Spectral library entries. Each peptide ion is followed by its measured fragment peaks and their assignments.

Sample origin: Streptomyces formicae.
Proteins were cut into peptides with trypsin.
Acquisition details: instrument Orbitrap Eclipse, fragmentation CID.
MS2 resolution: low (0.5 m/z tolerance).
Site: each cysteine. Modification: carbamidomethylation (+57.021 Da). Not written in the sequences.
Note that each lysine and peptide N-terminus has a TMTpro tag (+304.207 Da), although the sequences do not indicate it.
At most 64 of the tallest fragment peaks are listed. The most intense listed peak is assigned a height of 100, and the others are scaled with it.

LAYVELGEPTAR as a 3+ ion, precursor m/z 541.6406
229.05/1 | 300.18/3 |
372.14/9 "y7^2" | 372.60/2 |
376.21/10 "b4^2" | 376.73/2 |
411.16/2 | 436.70/7 "y8^2" |
437.13/2 | 440.22/3 |
440.72/44 "b5^2" | 441.27/8 |
444.25/45 "y4" | 445.21/6 "y4 isotope" |
451.30/1 | 486.31/2 "y9^2" |
486.73/1 | 488.28/1 |
489.34/2 "b2" | 496.73/6 |
497.26/100 "b6^2" | 497.79/22 |
498.28/2 | 525.33/2 |
525.82/51 "b7^2" | 526.37/9 |
535.93/1 | 573.26/20 "y5" |
574.25/5 "y5 isotope" | 574.69/1 |
590.27/20 "b8^2" | 590.77/9 |
612.22/3 "y6-18" | 630.29/97 "y6" |
631.25/21 "y6 isotope" | 632.43/1 |
652.37/12 "b3" | 653.38/2 "b3 isotope" |
743.40/10 "y7" | 744.32/2 "y7 isotope" |
751.44/12 "b4" | 752.37/3 "b4 isotope" |
872.43/6 "y8" | 873.48/2 "y8 isotope" |
879.59/1 | 880.14/2 |
880.53/41 "b5" | 881.46/12 "b5 isotope" |
993.49/2
Conf.: near certain